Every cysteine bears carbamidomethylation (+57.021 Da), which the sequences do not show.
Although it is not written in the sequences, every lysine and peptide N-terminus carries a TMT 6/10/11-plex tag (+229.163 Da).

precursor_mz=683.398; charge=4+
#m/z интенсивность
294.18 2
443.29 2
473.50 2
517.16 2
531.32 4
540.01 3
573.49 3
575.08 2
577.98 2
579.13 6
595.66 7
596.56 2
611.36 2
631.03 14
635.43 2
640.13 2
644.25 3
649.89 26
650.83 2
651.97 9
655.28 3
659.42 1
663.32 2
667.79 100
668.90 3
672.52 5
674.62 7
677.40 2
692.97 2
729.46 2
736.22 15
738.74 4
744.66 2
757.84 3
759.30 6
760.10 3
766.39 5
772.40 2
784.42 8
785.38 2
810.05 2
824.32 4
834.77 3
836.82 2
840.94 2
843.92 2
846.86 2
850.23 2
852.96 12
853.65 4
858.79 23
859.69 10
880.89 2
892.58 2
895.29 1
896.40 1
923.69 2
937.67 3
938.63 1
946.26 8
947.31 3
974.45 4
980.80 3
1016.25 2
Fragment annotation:
655.28: y5
784.42: y6 +E
736.22: y10^2
980.80: y14^2
631.03: b7^2
649.89: b11^3
852.96: b16^3
672.52: a2
785.38: y6 isotope
Leading candidate: KIANFLDKTLDEHTLER - 99%
Modifications: only the fixed ones
Molecular formula: C114[13C]12H207N28[15N]3O35
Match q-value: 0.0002
Neutral mass: 2729.563 Da
Order not fixed by the main ion series: K1-A3, N4-D7, K8-D11, H13-E16

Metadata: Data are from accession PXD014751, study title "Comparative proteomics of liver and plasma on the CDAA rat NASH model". Sample from Rattus norvegicus. Digested with trypsin. Peptides were fragmented with CID and the spectra were recorded on Orbitrap Fusion Lumos. Expect fragment mass errors of up to 0.5 m/z.